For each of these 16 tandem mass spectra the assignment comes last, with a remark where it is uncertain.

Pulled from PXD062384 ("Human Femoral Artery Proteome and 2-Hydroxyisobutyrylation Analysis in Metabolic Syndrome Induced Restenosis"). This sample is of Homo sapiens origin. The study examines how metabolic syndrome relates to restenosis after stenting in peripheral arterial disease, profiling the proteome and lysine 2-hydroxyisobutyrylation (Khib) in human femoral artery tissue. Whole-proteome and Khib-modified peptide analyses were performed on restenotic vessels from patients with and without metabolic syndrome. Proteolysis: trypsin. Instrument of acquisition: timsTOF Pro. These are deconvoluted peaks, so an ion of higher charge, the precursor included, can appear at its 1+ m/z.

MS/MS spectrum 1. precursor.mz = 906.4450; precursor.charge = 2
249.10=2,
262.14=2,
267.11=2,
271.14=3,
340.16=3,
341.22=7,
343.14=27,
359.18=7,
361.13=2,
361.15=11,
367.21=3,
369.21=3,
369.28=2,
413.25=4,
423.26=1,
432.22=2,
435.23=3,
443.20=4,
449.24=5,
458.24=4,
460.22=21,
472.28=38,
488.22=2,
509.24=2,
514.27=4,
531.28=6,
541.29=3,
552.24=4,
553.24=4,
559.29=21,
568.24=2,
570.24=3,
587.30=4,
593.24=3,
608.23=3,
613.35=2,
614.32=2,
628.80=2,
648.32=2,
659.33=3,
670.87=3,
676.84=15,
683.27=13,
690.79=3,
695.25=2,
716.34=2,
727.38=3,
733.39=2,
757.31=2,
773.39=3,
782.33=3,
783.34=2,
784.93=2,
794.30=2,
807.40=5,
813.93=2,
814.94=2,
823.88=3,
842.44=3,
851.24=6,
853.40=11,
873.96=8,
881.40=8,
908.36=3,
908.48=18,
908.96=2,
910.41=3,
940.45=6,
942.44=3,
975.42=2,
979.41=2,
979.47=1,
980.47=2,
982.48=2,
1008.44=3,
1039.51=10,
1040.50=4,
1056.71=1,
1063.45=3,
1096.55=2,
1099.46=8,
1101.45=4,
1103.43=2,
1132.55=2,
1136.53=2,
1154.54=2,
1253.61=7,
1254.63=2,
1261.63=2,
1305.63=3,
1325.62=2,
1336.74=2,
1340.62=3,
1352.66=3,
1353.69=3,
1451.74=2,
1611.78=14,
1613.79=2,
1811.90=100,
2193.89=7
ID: VTC(cam)VVVDVSHEDPEVK (0.99)
Share of listed intensity explained: 38% | Neutral mass: 1810.875 Da
What each peak is: 472.28 y4, 343.14 b3-H2O, 460.22 b4, 559.29 b5, 676.84 y12^2, 1611.78 y14, 853.40 y7, 361.15 b3, 1039.51 y9, 359.18 internal-C(cam)VV, 1253.61 y11, 940.45 y8, 587.30 y5, 458.24 internal-C(cam)VVV, 1352.66 y12, 1340.62 b12, 541.29 b5-H2O, 773.39 b7, 716.34 y6, 1154.54 y10, 1451.74 y13, 1096.55 b10, 1136.53 y10-H2O

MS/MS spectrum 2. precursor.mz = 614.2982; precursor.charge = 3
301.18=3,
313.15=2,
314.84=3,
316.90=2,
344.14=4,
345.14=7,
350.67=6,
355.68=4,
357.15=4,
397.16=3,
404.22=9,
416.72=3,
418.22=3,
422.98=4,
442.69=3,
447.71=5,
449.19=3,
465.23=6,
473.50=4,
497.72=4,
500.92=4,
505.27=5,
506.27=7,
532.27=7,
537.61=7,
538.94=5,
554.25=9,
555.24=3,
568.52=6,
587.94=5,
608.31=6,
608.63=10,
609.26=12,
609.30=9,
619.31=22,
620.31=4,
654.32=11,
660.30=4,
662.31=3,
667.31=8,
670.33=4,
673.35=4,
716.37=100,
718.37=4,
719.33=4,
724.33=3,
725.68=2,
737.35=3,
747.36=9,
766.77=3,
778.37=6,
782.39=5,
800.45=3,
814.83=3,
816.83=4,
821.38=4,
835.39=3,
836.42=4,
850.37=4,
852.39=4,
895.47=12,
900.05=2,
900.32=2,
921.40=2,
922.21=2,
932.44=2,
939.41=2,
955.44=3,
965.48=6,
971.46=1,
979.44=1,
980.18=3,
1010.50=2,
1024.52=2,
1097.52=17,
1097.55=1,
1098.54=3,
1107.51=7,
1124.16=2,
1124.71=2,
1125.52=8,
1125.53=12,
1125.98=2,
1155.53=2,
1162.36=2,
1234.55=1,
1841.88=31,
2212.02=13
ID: DN(deam)LQHKDSSVPNTGTAR (0.85); else DNLQ(deam)HKDSSVPNTGTAR (0.10)
Share of listed intensity explained: 43% | Neutral mass: 1839.873 Da
What each peak is for the first candidate: 716.37 y7, 619.31 y6, 1097.52 a10, 609.26 b5, 608.63 prec-NH3^3, 404.22 y4, 554.25 b10-H2O^2, 1125.52 b10, 1107.51 b10-H2O, 537.61 y15^3, 608.31 prec-H2O^3, 505.27 y5, 660.30 b12-NH3^2, 719.33 b13^2, 852.39 b7, 737.35 b6, 921.40 b8-H2O, 313.15 internal-PNT, 939.41 b8

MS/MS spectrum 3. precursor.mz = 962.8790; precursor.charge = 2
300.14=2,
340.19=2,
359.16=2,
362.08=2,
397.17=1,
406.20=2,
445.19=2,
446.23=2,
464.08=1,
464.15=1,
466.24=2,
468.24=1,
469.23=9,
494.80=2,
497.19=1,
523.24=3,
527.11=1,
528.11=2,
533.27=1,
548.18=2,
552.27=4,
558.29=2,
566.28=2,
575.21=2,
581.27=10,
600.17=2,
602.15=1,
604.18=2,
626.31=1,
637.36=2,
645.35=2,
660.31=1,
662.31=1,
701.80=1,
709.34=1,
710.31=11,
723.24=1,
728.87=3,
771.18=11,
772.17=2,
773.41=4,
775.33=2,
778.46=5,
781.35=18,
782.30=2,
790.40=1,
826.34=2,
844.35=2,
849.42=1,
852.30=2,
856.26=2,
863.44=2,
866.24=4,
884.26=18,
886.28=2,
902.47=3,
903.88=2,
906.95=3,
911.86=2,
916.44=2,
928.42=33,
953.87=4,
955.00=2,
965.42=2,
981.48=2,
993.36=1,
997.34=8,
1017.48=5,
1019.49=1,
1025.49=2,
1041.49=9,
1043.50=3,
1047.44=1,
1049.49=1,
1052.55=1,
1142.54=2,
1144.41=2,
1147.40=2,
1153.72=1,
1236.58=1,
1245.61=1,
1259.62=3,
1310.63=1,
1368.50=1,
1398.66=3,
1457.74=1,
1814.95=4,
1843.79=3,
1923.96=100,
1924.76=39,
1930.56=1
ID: C(cys)SGC(cam)DEIIFAEDYQR (0.85)
Share of listed intensity explained: 41% | Neutral mass: 1923.743 Da
What each peak is: 1924.76 prec, 928.42 y7, 781.35 y6, 884.26 b7, 771.18 b6, 710.31 y5, 581.27 y4, 1041.49 y8, 997.34 b8, 953.87 prec-H2O^2, 866.24 b7-H2O, 1398.66 y11, 1144.41 b9, 856.26 a7, 466.24 y3, 527.11 b4

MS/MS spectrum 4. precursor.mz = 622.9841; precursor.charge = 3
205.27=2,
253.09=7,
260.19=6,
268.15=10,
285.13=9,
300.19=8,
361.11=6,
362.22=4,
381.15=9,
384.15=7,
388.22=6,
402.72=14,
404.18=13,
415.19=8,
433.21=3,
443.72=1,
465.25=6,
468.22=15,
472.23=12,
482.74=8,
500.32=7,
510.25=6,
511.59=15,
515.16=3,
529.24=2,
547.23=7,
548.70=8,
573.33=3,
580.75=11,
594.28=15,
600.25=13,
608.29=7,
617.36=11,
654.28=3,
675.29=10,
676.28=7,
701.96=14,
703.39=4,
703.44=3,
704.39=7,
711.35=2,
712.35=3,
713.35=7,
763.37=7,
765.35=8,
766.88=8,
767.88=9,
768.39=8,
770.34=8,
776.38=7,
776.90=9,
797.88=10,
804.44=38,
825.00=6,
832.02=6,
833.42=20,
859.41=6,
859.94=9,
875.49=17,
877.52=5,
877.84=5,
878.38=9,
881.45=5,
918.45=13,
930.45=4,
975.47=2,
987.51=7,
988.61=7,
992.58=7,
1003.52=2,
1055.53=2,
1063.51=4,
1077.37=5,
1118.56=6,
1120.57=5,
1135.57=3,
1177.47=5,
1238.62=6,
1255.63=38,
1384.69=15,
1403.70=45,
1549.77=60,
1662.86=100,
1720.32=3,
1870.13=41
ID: GFLFFHN(deam)QATSNEIIK (0.80); else GFLFFHNQ(deam)ATSNEIIK (0.20)
Neutral mass: 1865.930 Da
What each peak is for the first candidate: 1662.86 y14, 1549.77 y13, 1255.63 y11, 804.44 y7, 875.49 y8, 1384.69 y12-H2O, 402.72 y7^2, 381.15 internal-HN(deam)Q, 766.88 y13-NH3^2, 1238.62 y11-NH3, 260.19 y2, 1118.56 y10, 465.25 b4, 1063.51 b9, 703.39 y6, 1003.52 y9

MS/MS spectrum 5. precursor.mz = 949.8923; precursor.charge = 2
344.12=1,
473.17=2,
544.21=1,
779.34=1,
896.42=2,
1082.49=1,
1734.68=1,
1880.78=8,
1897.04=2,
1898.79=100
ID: (+26)-MADEAGSEADHEGTHSTK (0.35)
Neutral mass: 1897.770 Da
What each peak is: 473.17 b4, 896.42 y8, 1082.49 y10, 544.21 b5, 344.12 b3, 1734.68 b17-H2O

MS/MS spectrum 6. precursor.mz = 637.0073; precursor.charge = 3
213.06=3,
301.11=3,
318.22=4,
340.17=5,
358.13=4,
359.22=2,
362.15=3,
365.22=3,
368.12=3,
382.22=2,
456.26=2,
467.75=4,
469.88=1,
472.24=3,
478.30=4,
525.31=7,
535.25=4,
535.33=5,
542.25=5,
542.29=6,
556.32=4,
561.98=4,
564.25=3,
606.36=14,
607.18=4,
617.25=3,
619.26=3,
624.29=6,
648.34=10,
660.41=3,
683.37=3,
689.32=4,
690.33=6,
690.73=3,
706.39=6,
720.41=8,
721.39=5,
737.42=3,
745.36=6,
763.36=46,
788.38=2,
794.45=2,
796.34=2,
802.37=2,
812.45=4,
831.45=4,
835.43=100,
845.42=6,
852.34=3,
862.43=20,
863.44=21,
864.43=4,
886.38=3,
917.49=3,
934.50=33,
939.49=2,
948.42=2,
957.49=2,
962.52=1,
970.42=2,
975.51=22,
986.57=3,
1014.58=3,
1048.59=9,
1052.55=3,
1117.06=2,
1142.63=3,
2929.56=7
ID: KEYGGLN(deam)VLVNN(deam)AAVAFK (0.80); else KEYGGLN(deam)VLVN(deam)NAAVAFK (0.15)
Neutral mass: 1908.000 Da
What each peak is for the first candidate: 835.43 y8, 763.36 b7, 934.50 y9, 975.51 b9, 863.44 b8 iso1, 862.43 b8, 606.36 y6, 648.34 b6, 745.36 b7-H2O, 721.39 y7, 535.33 y5, 535.25 b5, 467.75 y9^2, 365.22 y3, 957.49 b9-H2O

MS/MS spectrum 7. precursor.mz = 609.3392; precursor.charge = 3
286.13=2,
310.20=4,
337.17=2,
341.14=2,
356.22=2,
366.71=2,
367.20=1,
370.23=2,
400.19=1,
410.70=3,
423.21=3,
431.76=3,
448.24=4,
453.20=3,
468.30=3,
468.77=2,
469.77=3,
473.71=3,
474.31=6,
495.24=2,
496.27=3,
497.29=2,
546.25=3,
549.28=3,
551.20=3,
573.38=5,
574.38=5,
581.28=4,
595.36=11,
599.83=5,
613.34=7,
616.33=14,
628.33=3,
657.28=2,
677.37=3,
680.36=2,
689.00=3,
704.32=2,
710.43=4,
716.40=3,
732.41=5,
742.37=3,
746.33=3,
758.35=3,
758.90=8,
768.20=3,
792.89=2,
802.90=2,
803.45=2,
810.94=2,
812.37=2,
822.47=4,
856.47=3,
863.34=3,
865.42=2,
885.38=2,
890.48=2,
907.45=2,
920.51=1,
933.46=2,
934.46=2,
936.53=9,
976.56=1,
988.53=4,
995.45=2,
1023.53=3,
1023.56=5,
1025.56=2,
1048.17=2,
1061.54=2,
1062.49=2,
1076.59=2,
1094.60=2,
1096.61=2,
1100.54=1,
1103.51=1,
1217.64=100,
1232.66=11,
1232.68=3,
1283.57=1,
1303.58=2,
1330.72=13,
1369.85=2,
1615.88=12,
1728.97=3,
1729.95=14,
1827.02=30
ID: PLVWVHASPEHVVVTR (0.99)
Share of listed intensity explained: 26% | Neutral mass: 1824.996 Da
What each peak is: 616.33 y11^2, 1330.72 y12, 1615.88 y14, 595.36 b5, 936.53 y8, 758.90 y13^2, 474.31 y4, 1023.56 y9, 732.41 b6, 573.38 y5, 710.43 y6, 856.47 y15-NH3^2, 1728.97 y15, 1076.59 y10-H2O, 803.45 b7, 1094.60 y10, 366.71 b6^2, 468.77 y8^2, 890.48 b8

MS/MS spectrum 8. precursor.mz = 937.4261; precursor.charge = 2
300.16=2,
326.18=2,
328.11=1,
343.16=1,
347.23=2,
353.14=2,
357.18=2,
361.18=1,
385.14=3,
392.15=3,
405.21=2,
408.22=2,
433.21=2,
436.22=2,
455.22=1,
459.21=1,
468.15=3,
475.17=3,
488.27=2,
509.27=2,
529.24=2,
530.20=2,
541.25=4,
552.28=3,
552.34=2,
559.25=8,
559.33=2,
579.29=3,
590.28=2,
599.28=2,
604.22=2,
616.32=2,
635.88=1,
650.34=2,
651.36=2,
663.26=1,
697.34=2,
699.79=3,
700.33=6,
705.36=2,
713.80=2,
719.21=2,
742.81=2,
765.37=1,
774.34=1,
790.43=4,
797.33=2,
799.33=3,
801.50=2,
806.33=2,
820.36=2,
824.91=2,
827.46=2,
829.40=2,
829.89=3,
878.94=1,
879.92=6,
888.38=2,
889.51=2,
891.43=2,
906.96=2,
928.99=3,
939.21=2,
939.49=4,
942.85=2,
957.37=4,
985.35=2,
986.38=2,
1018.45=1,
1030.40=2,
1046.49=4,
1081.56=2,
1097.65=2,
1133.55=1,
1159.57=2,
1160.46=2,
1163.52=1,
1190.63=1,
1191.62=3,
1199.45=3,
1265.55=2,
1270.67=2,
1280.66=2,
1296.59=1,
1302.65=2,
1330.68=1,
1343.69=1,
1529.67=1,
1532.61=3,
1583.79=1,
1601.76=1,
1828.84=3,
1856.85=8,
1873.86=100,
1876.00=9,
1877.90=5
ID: DTEEED(-h2o)FHVDQVTTVK (0.35)
Neutral mass: 1872.838 Da
What each peak is: 1873.86 prec, 879.92 y15^2, 957.37 a8, 790.43 y7, 1199.45 b10, 475.17 b4, 1270.67 y11, 829.40 y14^2, 347.23 y3, 806.33 b14-NH3^2, 713.80 b12^2, 604.22 b5, 889.51 y8, 985.35 b8, 328.11 b3-H2O

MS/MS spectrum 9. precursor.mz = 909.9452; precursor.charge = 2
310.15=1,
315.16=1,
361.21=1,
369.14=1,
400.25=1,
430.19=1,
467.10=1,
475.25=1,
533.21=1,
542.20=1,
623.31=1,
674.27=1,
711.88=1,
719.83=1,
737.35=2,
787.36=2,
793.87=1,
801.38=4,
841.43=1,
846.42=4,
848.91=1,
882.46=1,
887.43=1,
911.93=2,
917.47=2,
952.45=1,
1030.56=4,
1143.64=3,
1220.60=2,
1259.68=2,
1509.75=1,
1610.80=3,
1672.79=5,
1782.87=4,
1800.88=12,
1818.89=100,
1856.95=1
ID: HATALEELSEQLEQAK plus a sodium ion in place of a proton (+21.982 Da), site not determined (0.40)
Neutral mass: 1817.876 Da
What each peak is: 1818.89 prec, 1672.79 b15, 801.38 b14^2, 1610.80 y14, 737.35 b13^2, 623.31 b6, 1509.75 y13, 887.43 b8, 475.25 y4, 310.15 b3, 841.43 y15^2

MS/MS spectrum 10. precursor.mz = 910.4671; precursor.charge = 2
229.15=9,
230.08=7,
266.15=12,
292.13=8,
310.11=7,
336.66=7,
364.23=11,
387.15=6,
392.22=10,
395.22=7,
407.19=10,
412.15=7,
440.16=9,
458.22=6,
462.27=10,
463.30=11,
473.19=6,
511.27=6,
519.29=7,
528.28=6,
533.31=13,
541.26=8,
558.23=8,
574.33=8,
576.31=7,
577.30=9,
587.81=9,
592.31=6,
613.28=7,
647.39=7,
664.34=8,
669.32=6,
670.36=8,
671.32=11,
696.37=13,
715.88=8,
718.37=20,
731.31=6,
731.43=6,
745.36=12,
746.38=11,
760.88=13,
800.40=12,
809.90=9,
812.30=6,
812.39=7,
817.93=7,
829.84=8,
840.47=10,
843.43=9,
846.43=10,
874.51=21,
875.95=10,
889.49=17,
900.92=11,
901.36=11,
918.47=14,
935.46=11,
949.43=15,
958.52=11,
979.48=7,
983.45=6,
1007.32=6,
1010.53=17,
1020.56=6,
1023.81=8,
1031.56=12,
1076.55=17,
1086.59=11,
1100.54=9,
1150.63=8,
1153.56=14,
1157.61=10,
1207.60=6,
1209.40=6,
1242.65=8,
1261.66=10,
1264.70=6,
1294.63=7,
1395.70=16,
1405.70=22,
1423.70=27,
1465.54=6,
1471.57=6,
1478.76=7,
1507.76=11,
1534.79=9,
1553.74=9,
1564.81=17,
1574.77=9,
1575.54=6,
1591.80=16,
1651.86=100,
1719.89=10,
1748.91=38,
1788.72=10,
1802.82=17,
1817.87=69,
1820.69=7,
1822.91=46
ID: APPPVAYNPIHSPSYPL (0.90)
Share of listed intensity explained: 25% | Neutral mass: 1818.920 Da
What each peak is: 1651.86 y15, 1748.91 y16, 1010.53 y9, 1591.80 b15, 533.31 b6, 696.37 b7, 800.40 y7, 266.15 b3, 671.32 y12-NH3^2, 392.22 y3, 462.27 b5, 1157.61 b11, 1574.77 b15-NH3, 229.15 y2, 817.93 y15-NH3^2, 576.31 y5, 1020.56 b10

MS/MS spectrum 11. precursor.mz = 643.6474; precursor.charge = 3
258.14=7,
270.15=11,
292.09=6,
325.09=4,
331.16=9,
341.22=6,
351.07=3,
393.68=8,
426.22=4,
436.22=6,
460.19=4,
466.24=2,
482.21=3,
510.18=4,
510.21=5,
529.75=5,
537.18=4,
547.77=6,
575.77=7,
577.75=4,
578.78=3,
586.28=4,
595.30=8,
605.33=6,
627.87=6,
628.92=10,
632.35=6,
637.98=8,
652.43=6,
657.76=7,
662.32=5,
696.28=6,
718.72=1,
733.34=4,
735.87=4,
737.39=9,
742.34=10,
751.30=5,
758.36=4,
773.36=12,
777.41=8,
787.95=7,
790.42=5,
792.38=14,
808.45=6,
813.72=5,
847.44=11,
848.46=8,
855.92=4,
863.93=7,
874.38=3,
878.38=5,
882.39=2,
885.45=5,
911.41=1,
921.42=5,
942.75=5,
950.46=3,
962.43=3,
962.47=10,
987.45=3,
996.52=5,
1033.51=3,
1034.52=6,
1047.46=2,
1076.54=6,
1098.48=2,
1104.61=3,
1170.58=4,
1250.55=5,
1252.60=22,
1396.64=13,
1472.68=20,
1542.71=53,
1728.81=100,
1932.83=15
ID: SLSVAWDHADGPVQQYR (0.99)
Share of listed intensity explained: 35% | Neutral mass: 1927.920 Da
What each peak is: 1728.81 y15, 1542.71 y13, 270.15 b3-H2O, 847.44 y7, 962.47 y8, 637.98 prec-NH3^3, 790.42 y6, 510.21 internal-AWDH, 1170.58 y10, 1033.51 y9, 466.24 y3

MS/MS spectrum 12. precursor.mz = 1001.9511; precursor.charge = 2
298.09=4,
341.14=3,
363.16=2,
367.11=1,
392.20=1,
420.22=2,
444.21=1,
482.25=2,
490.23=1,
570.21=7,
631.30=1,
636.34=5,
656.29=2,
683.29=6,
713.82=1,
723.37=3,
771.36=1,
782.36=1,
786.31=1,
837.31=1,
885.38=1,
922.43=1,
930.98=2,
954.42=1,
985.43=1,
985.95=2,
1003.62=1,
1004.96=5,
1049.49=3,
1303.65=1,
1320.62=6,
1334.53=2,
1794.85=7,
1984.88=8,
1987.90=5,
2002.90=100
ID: C(cam)HSANLN(deam)GVYYSGPYTAK (0.80)
Neutral mass: 2001.888 Da
What each peak is: 2002.90 prec, 570.21 b5, 683.29 b6, 1320.62 y12, 636.34 y6, 298.09 b2, 723.37 y7, 1049.49 y9, 482.25 y4, 954.42 b9, 367.11 b3-H2O

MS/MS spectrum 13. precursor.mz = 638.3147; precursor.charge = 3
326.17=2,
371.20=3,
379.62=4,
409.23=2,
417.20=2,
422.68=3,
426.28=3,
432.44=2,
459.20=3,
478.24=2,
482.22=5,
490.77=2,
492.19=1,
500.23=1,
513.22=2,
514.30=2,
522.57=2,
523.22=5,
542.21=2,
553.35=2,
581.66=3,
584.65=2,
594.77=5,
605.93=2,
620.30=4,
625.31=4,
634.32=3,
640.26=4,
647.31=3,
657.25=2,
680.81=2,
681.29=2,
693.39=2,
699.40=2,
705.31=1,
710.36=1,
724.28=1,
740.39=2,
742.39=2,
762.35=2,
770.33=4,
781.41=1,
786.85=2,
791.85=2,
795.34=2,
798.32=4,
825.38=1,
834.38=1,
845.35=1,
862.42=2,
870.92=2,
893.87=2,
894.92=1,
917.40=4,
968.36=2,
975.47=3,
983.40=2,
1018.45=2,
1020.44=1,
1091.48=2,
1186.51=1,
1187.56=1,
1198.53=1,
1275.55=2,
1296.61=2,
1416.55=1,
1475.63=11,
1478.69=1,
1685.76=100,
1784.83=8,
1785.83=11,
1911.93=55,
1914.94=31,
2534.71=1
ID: KVPLDSSPATC(cam)HN(deam)NIMK (0.20); else KVPLDSSPATC(cam)HNN(deam)IMK (0.15)
Neutral mass: 1911.922 Da
What each peak is for the first candidate: 1685.76 y15, 1785.83 y16 iso1, 1475.63 y13, 1784.83 y16, 620.30 y5, 917.40 y7, 647.31 b12^2, 459.20 y7^2, 326.17 internal-PLD, 1018.45 y8, 680.81 y12^2, 834.38 y15-H2O^2, 710.36 b7-NH3

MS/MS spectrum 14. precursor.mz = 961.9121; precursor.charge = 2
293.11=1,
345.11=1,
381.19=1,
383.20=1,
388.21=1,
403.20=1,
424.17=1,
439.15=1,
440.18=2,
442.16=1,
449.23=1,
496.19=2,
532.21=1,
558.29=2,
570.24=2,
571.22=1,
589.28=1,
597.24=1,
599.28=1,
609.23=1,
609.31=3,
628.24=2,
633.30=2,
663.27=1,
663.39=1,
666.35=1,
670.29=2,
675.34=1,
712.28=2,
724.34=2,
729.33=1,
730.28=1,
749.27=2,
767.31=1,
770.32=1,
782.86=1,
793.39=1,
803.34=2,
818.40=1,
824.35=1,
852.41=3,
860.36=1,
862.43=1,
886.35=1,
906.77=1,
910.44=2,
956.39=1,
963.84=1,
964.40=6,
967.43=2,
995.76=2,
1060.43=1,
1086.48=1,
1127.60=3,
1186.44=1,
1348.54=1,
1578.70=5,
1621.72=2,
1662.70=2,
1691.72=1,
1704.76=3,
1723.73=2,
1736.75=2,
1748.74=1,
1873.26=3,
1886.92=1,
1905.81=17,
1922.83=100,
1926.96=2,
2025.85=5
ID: WN(deam)GHTDMIDQDGLYEK (0.90)
Share of listed intensity explained: 53% | Neutral mass: 1921.810 Da
What each peak is: 1922.83 prec, 609.31 y5, 852.41 y7, 1621.72 y14, 712.28 b6, 967.43 y8, 724.34 y6, 1736.75 y15, 496.19 b4, 597.24 b5, 956.39 b8, 860.36 y15-NH3^2, 782.86 y13^2, 824.35 b14^2

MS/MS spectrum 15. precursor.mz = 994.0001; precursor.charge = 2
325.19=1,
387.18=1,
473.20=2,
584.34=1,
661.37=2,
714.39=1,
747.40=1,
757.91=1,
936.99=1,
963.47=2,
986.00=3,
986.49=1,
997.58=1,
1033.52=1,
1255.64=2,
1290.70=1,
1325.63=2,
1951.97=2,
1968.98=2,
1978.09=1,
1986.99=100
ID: NN(deam)KDSHSLTTNIMEILR (0.75); else N(deam)NKDSHSLTTNIMEILR (0.10)
Neutral mass: 1985.986 Da
What each peak is for the first candidate: 1986.99 prec, 661.37 y5, 473.20 b4, 757.91 y13^2, 936.99 y16^2, 714.39 y12^2

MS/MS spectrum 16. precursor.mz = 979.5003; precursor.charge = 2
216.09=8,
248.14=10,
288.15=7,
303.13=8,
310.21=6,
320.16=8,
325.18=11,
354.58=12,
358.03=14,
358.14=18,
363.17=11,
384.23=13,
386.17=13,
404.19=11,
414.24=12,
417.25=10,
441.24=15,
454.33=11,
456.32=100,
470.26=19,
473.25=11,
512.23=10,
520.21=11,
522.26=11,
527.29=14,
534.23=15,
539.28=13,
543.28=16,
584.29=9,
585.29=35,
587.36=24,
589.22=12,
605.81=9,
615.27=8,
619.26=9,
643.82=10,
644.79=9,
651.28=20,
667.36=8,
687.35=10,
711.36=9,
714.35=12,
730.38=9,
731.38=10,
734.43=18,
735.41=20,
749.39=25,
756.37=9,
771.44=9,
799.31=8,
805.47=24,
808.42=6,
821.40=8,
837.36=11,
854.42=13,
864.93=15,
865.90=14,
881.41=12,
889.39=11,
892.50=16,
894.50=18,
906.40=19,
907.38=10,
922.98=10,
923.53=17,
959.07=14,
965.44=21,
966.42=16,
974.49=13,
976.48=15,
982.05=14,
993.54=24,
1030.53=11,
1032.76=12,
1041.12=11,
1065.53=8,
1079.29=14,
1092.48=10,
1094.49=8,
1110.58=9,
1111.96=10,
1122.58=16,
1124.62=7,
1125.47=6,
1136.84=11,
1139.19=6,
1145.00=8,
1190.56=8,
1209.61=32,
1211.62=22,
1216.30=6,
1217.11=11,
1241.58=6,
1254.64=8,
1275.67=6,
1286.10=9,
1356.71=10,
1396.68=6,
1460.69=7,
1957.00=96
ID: IVSTSNFSETSAFMPVLK (0.99)
Share of listed intensity explained: 30% | Neutral mass: 1956.986 Da
What each peak is: 456.32 y4, 585.29 b6-NH3, 1209.61 y11, 749.39 b7, 993.54 y9, 805.47 y7, 587.36 y5, 965.44 b9, 470.26 b5-H2O, 734.43 y6, 892.50 y8, 1122.58 y10, 864.93 y16-NH3^2, 731.38 b7-H2O, 1356.71 y12, 303.13 internal-TSN, 821.40 y15-NH3^2, 288.15 internal-VST, 310.21 internal-PVL